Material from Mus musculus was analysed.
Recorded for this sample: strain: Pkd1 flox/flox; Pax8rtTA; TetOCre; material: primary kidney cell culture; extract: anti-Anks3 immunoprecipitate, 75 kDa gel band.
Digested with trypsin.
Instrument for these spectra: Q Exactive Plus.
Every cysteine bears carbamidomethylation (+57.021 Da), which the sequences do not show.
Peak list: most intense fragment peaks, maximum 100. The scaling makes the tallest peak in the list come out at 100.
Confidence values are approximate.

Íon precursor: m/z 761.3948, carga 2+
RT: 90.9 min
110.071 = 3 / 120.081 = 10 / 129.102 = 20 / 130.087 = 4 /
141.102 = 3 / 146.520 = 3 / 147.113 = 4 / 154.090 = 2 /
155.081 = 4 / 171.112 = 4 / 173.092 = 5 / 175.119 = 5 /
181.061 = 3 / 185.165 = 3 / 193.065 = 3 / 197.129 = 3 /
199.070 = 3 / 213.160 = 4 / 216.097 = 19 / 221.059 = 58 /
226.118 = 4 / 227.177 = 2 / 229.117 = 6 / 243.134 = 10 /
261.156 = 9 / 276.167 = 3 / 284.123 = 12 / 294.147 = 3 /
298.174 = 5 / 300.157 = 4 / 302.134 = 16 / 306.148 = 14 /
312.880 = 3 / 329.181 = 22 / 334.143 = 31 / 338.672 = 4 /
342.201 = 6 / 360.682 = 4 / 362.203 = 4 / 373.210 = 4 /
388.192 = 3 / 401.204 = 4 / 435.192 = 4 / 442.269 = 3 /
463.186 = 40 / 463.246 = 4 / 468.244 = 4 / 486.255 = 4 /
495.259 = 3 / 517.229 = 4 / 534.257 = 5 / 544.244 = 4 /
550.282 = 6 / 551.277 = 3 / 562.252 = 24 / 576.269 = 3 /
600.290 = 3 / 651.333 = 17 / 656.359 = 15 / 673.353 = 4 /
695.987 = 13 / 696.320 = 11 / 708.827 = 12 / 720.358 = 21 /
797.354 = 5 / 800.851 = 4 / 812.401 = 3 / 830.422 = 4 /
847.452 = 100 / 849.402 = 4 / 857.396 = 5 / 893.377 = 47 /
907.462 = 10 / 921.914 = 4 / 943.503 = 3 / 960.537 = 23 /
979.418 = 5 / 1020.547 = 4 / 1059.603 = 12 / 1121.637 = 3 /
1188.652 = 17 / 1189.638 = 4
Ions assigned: [(129.102, "y1-H2O"), (130.087, "y1-NH3"), (147.113, "y1"), (171.112, "internal GL"), (185.165, "internal VI-CO"), (193.065, "a2"), (197.129, "internal PV"), (213.160, "internal VI"), (216.097, "internal TN"), (221.059, "b2"), (229.117, "internal EV"), (243.134, "internal LE"), (261.156, "y2"), (298.174, "internal PVT"), (300.157, "internal GLE"), (306.148, "a3"), (334.143, "b3"), (342.201, "internal LEV"), (362.203, "y3"), (435.192, "a4"), (463.186, "b4"), (463.246, "y4"), (486.255, "internal PVTST"), (534.257, "a5"), (544.244, "b5-H2O"), (550.282, "y5"), (562.252, "b5"), (651.333, "y6"), (830.422, "y8-NH3"), (847.452, "y8"), (943.503, "y9-NH3"), (960.537, "y9"), (1059.603, "y10"), (1188.652, "y11")]
Best match: M(diox)GLEVIPVTSTTNK
Confidence: 0.85
Also possible: none found
Calculated monoisotopic mass: 1520.7756 Da
Precursor mass error: -0.4 ppm
Explained intensity: 60%
Cleavages seen: 11 of 13
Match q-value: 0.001
Protein match: Pre-mRNA 3'-end-processing factor FIP1 (Fip1l1, Q9D824)
Protein positions: 196-209